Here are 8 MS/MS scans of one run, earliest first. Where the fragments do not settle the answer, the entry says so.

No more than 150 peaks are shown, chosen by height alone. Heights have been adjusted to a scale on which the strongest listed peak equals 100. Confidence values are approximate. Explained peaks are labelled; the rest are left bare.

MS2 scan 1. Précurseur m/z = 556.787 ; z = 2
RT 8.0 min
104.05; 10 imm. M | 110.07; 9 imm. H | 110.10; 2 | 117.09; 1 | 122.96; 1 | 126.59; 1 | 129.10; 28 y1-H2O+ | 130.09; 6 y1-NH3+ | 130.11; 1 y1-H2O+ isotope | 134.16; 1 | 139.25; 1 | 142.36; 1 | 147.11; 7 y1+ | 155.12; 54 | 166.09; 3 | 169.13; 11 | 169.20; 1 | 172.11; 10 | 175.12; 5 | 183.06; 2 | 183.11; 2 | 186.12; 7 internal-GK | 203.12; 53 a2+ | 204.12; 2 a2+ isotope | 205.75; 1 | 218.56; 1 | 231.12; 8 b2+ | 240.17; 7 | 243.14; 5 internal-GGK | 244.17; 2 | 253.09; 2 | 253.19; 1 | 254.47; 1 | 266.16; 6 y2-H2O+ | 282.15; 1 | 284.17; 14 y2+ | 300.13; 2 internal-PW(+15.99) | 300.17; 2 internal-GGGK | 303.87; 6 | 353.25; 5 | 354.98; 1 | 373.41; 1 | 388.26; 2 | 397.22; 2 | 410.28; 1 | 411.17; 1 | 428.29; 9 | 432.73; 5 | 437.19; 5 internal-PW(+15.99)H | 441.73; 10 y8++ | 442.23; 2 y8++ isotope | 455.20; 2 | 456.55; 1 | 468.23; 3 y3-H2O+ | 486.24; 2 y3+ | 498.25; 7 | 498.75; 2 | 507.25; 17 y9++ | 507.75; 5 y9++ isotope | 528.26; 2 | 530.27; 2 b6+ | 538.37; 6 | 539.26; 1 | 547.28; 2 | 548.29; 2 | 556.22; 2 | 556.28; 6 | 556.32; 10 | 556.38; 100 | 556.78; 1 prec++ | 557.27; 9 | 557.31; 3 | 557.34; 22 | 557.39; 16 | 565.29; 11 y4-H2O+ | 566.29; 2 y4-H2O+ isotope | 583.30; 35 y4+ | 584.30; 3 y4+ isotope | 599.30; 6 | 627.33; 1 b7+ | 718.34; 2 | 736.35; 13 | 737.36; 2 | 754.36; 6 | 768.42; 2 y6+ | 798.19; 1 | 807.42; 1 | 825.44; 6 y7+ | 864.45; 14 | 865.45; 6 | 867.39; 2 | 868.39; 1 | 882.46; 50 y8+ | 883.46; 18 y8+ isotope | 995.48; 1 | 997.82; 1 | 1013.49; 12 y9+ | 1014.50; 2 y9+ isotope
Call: VMGGGKPW(+15.99)HK
Reliability: moderate, 75%

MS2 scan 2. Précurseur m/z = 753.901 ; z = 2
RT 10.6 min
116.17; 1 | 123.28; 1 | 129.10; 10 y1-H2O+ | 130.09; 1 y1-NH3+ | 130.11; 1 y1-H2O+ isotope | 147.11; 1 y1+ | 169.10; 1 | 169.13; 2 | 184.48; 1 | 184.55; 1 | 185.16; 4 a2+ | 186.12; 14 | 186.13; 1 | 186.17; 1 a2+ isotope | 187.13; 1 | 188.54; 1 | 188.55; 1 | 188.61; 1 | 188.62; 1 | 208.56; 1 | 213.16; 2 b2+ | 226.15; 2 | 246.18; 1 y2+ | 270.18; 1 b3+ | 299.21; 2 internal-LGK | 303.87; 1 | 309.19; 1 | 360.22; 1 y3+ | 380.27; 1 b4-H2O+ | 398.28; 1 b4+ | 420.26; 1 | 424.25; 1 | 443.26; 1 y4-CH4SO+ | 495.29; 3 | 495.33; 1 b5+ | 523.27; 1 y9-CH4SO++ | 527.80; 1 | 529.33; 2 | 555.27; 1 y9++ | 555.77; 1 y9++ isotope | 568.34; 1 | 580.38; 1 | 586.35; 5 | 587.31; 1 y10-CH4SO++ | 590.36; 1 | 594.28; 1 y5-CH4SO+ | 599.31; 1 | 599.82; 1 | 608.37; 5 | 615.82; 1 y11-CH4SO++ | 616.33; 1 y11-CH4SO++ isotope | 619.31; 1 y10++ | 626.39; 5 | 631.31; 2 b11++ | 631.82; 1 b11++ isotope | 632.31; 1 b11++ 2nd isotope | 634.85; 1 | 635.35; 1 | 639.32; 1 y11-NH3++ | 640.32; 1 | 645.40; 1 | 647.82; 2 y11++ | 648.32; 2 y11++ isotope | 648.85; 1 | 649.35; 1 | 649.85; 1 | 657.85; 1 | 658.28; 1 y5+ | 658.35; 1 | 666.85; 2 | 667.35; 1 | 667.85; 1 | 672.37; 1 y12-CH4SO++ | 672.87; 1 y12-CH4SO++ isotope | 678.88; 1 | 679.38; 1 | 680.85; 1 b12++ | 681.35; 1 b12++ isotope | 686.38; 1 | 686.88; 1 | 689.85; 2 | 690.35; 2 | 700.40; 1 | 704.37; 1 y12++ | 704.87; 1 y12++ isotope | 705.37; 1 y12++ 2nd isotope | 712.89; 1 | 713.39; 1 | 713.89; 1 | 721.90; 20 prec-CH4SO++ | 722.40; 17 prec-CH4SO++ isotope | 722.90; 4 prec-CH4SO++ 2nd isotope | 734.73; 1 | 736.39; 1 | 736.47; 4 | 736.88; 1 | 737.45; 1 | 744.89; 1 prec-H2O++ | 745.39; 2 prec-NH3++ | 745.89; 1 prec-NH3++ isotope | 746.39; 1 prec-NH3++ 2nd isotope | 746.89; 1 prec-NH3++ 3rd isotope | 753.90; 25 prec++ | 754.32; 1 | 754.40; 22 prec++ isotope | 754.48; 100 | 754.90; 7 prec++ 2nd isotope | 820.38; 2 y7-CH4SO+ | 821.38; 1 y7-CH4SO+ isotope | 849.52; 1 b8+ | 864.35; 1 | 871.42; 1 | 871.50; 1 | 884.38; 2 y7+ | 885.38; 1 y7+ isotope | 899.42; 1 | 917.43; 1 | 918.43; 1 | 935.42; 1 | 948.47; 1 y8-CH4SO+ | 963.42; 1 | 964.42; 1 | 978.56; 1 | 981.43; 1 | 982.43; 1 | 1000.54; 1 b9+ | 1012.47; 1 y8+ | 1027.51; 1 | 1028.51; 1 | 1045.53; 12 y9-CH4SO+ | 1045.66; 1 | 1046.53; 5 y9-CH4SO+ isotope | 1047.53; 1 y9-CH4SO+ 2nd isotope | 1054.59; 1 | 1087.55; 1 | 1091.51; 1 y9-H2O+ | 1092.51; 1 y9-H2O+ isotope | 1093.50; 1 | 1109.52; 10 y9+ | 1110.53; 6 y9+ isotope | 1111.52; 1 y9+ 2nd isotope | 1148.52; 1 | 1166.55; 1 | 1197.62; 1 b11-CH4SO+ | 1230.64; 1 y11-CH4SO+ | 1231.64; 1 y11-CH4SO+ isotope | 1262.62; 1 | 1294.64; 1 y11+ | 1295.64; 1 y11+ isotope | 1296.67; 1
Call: VLGKPKPEEM(+15.99)NVK, carrying a sodium ion in place of a proton (+21.982 Da) at an undetermined site
Reliability: strong, 90%
Protein match: Myosin light chain 4 (MYL4, P12829)

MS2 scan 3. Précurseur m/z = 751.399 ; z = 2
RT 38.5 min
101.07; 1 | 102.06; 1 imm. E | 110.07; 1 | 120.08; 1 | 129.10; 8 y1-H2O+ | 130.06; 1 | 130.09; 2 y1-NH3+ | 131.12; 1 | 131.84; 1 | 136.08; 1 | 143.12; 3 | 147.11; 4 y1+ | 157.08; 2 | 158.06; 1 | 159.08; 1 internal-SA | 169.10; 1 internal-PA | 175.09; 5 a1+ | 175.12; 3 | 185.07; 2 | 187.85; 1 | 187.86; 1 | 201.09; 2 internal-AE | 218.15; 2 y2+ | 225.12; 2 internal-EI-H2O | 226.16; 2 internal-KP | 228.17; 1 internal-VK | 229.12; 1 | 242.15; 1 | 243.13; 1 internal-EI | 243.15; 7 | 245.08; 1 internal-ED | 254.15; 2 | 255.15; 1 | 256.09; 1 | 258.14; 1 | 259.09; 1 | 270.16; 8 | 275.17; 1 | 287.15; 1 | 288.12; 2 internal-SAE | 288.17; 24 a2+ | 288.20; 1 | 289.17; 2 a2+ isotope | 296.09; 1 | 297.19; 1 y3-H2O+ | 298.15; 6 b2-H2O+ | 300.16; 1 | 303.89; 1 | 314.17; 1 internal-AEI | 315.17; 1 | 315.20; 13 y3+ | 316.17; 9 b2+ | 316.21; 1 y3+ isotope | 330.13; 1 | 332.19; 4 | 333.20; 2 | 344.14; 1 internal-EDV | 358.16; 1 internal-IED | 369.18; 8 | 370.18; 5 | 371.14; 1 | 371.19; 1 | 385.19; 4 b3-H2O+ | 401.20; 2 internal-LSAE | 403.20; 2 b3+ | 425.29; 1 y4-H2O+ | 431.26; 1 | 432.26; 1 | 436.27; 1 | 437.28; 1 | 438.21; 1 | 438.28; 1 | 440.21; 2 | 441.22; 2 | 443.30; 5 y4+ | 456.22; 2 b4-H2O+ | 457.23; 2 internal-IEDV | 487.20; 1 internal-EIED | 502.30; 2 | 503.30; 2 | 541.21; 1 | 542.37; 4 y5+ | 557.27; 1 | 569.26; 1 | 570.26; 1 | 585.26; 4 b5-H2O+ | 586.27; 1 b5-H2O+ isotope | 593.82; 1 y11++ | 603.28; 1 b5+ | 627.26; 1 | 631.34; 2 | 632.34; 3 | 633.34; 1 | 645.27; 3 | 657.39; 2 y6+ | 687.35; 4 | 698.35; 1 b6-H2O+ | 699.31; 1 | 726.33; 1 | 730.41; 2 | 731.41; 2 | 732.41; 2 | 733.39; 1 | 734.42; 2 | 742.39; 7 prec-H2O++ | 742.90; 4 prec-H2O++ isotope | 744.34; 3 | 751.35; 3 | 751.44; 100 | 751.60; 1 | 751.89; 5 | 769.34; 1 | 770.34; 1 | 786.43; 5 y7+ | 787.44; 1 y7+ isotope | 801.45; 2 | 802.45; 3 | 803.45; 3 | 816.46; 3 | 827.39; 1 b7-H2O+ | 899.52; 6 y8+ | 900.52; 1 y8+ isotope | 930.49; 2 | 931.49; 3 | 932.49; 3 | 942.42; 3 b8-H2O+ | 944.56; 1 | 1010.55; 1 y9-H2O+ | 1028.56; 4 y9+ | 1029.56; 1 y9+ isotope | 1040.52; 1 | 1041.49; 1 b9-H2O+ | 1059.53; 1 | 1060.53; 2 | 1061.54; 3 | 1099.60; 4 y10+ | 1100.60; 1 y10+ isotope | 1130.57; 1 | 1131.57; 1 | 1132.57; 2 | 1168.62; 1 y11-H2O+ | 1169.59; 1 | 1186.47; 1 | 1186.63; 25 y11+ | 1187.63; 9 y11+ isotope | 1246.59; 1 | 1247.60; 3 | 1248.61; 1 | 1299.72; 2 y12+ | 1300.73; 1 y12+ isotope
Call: W(+15.99)LSAEIEDVKPAK
Reliability: strong, 90%
Modifications: oxidation on W1; Protein match: NADH dehydrogenase [ubiquinone] 1 alpha subcomplex subunit 9, mitochondrial (NDUFA9, Q16795)

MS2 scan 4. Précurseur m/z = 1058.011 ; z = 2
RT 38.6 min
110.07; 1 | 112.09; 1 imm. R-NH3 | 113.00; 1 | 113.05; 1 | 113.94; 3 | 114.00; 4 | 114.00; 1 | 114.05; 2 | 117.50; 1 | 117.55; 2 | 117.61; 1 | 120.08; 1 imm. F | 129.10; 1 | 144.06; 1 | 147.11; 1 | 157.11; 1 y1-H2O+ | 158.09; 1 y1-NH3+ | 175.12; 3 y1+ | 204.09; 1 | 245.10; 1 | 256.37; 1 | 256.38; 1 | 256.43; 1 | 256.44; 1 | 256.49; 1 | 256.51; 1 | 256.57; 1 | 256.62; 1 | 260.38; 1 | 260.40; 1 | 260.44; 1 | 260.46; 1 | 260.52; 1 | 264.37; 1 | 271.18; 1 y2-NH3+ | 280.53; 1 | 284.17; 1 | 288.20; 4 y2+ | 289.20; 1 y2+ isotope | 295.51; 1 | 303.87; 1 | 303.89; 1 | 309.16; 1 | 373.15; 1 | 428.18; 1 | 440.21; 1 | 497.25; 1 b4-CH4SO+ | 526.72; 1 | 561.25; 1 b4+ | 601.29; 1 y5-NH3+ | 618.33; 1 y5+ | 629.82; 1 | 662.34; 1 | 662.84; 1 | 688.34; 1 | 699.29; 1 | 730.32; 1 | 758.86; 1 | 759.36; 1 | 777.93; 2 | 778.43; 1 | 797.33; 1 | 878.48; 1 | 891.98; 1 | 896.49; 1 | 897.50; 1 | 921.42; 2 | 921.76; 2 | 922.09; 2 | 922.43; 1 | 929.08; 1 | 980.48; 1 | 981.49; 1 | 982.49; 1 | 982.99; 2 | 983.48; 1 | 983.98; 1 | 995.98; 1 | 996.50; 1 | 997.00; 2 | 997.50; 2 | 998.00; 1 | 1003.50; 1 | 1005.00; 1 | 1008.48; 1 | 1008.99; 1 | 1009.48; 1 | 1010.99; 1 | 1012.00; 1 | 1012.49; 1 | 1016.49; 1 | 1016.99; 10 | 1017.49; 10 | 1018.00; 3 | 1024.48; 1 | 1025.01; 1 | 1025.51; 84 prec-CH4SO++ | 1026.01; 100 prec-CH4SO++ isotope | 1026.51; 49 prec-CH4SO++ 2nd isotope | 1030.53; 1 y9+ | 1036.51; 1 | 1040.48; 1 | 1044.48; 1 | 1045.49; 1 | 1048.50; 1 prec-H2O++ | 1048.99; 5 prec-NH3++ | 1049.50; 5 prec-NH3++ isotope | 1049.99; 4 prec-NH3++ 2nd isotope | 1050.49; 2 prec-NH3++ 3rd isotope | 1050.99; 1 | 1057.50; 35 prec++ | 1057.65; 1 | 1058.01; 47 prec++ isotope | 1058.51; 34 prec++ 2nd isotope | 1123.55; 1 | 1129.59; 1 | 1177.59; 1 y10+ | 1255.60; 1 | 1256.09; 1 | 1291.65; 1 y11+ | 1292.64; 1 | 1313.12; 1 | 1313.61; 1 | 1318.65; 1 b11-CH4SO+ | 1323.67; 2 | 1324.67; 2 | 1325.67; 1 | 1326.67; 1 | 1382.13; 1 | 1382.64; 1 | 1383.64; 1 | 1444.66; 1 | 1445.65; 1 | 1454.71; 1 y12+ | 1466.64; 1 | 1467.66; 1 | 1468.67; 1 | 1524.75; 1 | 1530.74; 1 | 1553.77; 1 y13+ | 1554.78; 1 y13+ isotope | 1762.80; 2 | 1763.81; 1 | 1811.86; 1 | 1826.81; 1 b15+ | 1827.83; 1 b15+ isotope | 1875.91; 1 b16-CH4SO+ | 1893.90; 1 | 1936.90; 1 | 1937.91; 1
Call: RM(+15.99)QEVYNFNAINNSEIR via the M+1 peak
Reliability: weak, 60%

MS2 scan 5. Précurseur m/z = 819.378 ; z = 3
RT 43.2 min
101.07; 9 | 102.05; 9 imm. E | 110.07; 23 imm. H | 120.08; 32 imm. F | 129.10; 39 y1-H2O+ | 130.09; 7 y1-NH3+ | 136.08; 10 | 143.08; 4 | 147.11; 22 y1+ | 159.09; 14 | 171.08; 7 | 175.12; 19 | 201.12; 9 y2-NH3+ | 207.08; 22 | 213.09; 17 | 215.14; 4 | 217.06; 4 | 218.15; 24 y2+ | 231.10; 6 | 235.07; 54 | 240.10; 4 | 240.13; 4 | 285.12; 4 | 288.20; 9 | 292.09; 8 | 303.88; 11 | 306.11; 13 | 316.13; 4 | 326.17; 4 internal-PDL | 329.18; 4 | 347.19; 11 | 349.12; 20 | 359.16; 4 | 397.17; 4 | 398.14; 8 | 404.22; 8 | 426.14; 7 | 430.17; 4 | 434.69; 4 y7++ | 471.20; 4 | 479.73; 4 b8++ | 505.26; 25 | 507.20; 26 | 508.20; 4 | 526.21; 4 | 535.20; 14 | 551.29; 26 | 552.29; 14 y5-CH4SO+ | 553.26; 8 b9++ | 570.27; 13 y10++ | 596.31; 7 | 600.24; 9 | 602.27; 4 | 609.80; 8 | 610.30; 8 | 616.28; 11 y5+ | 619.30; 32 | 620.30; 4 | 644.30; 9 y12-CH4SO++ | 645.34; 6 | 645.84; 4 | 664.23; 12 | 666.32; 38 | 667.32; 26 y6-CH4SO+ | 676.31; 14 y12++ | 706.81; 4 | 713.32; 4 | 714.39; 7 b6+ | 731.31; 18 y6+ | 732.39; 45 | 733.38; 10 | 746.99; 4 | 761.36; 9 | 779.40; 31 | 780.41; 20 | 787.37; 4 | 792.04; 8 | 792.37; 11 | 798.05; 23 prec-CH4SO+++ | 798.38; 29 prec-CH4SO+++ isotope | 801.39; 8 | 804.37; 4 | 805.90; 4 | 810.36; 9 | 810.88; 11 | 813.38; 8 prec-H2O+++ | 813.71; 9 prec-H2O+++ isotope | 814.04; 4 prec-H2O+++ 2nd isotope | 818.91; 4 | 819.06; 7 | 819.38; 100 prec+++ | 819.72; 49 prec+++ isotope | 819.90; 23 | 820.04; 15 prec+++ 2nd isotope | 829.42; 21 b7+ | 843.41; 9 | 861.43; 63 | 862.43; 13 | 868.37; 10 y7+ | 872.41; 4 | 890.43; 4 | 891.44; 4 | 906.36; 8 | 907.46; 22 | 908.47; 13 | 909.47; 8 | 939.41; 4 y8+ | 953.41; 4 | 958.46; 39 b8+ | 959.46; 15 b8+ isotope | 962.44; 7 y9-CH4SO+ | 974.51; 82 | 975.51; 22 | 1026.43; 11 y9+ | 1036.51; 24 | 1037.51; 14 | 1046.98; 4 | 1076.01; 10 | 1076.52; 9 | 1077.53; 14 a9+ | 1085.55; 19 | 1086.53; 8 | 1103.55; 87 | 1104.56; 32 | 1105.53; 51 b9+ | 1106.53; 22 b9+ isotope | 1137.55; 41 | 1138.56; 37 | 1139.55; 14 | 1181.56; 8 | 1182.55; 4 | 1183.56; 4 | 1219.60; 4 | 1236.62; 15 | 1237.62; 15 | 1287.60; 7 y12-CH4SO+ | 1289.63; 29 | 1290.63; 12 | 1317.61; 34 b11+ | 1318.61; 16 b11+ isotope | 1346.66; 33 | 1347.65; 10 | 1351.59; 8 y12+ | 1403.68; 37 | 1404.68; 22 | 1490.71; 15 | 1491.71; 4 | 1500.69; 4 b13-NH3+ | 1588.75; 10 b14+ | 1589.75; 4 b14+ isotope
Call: LRFPAEDEFPDLSAHN(+0.98)NHM(+15.99)AK
Reliability: strong, 90%
Modifications: deamidation on N16 and oxidation on M19; Protein match: Creatine kinase B-type (CKB, P12277)

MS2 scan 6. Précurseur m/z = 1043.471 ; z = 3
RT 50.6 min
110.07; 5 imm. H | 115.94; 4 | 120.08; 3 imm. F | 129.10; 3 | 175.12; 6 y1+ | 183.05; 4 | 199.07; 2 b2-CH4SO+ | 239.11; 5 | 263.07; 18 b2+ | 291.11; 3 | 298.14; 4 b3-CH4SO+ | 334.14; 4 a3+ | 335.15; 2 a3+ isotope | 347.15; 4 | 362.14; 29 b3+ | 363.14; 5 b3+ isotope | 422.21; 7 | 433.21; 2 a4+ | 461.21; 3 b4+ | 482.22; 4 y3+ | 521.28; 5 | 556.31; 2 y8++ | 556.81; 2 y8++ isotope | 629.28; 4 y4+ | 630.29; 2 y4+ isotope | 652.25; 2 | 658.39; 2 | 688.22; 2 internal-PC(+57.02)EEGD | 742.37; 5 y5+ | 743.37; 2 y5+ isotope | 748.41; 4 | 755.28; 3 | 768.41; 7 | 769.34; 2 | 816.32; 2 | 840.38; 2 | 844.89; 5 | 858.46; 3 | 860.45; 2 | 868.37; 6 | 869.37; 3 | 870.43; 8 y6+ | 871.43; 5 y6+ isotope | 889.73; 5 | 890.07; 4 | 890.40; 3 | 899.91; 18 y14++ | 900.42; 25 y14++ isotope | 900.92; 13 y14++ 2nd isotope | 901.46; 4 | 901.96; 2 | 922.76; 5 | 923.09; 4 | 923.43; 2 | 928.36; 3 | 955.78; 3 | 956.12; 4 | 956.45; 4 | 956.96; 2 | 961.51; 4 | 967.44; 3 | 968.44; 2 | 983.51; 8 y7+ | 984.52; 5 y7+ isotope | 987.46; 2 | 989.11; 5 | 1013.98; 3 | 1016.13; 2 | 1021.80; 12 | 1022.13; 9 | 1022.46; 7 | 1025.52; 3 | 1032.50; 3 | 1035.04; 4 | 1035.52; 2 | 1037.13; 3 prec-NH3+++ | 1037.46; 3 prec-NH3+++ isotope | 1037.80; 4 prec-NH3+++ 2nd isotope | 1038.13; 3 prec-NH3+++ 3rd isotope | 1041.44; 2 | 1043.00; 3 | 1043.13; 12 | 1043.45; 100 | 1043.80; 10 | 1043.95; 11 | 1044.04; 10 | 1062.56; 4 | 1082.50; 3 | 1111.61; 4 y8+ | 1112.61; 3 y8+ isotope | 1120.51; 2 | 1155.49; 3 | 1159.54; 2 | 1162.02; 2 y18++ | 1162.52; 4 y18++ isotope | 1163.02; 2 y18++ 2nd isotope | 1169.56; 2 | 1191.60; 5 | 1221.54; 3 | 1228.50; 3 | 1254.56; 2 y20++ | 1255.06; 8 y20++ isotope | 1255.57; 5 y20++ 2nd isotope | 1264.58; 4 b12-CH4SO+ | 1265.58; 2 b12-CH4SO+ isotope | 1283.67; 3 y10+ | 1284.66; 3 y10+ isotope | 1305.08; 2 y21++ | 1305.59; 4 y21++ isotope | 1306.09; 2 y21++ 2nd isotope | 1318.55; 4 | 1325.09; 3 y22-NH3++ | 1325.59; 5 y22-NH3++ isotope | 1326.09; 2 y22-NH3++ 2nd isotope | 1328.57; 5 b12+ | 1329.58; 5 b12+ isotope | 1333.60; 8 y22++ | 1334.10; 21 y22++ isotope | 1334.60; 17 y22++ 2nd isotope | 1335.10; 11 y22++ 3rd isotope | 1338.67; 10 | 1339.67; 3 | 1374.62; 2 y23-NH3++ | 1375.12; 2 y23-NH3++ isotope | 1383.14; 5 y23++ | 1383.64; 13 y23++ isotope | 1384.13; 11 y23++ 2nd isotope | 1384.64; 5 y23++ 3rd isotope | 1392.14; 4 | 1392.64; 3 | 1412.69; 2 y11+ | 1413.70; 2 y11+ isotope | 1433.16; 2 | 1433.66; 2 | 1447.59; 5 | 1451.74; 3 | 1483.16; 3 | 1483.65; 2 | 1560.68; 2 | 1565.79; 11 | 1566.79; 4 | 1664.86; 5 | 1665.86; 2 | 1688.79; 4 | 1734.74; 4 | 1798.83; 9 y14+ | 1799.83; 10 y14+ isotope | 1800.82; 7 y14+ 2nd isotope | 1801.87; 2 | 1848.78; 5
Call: M(+15.99)DVVGTGQC(+57.02)HNIPC(+57.02)EEGDKLQLFC(+57.02)FR via the M+2 peak
Reliability: very strong, 99%
Modifications: oxidation on M1, carbamidomethylation on C9, carbamidomethylation on C14 and carbamidomethylation on C24; Protein match: Gamma-interferon-inducible protein 16 (IFI16, Q16666)

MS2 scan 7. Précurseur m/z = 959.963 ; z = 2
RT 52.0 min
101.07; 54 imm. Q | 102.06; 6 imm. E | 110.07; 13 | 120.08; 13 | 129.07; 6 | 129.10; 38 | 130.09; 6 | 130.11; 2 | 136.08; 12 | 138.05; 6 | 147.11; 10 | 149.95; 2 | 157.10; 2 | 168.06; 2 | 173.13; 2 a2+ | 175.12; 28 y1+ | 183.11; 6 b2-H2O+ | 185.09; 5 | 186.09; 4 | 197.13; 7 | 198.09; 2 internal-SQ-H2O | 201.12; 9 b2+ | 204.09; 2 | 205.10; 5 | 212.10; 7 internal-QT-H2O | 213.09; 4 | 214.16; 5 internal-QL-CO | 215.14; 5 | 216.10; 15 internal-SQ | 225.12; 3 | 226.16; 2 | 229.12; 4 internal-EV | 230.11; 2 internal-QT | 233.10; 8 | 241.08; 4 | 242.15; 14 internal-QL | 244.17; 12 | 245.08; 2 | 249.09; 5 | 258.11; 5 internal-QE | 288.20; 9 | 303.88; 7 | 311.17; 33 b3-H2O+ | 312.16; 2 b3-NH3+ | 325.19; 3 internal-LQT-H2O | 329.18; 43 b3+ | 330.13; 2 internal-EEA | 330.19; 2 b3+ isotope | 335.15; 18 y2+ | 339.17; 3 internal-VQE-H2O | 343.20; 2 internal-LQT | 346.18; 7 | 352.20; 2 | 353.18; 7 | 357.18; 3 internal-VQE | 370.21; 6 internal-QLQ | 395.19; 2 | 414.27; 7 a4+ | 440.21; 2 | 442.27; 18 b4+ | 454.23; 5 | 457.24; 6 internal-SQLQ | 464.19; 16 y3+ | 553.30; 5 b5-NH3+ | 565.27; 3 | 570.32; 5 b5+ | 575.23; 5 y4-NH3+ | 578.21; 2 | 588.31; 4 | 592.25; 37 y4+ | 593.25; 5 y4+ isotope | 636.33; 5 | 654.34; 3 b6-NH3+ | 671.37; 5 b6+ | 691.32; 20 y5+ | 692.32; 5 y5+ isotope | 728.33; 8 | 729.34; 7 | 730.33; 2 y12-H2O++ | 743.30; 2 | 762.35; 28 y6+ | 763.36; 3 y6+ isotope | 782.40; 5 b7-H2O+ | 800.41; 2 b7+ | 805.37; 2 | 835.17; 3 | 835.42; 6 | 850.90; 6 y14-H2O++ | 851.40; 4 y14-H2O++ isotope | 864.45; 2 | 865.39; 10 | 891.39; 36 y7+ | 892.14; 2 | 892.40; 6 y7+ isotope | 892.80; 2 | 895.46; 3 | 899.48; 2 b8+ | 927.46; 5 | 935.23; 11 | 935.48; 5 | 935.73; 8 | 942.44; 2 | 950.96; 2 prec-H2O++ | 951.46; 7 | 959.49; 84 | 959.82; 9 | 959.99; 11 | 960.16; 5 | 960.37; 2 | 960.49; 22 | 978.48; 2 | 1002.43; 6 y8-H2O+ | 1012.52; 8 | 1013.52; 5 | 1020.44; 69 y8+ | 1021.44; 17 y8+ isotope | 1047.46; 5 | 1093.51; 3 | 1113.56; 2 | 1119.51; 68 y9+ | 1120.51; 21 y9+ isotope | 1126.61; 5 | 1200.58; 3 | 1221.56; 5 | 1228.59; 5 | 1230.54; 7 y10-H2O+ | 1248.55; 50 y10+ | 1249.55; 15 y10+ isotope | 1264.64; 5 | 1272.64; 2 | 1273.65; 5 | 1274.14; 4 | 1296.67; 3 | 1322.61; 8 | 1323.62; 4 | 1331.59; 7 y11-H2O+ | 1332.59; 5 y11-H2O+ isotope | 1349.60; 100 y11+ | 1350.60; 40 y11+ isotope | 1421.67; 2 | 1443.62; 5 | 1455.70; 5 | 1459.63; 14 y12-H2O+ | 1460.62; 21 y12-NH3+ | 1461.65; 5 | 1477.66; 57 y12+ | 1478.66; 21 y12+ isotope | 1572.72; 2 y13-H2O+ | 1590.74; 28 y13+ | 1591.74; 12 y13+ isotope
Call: LSQLQTEVEEAVQEC(+57.02)R
Reliability: very strong, 99%
Modifications: carbamidomethylation on C15; Protein match: Myosin-7 (MYH7, P12883)

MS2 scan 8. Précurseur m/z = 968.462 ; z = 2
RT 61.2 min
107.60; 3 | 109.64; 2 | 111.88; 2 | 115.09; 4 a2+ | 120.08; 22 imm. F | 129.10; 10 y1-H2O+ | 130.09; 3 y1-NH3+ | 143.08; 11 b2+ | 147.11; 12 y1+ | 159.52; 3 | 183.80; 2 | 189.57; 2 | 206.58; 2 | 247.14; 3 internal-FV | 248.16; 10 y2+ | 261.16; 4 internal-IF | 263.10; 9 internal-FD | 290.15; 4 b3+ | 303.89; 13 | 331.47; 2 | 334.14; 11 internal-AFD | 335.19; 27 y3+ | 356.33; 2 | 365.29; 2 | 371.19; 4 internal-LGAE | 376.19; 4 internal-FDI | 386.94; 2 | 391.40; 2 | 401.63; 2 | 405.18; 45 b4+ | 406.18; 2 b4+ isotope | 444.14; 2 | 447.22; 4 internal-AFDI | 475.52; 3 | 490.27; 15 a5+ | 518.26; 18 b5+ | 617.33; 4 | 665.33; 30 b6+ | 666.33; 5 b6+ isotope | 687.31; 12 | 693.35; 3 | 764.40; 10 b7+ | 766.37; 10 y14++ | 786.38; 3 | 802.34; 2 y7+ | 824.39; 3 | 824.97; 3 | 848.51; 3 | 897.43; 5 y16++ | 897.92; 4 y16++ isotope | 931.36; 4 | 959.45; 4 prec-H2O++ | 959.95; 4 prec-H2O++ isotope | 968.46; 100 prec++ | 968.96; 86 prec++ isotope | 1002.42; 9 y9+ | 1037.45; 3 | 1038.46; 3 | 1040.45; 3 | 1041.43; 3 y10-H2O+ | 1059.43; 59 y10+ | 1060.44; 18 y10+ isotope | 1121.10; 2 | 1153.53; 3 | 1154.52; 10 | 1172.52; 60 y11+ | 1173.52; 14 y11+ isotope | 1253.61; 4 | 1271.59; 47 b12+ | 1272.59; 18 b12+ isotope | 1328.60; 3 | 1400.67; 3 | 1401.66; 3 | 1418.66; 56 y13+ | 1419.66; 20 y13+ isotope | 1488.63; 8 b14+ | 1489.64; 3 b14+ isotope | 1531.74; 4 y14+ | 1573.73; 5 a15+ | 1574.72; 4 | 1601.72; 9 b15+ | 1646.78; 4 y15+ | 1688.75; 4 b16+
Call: AAFDIFVLGAEDGC(+57.02)ISTK and a sodium ion in place of a proton (+21.982 Da), position not fixed by the fragments
Reliability: strong, 90%
Protein match: Troponin C, slow skeletal and cardiac muscles (TNNC1, P63316)

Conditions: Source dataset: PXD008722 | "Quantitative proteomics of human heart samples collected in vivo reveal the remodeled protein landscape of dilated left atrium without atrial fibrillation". Sample: Homo sapiens. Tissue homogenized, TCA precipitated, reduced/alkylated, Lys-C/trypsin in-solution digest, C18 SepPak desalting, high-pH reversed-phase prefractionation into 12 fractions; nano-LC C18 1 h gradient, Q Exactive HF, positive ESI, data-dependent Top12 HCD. Experimental condition: material: right atrium biopsy; clinical group: mitral valve regurgitation; fraction: 12. Proteins were subjected to digestion with trypsin. Fragmentation: HCD.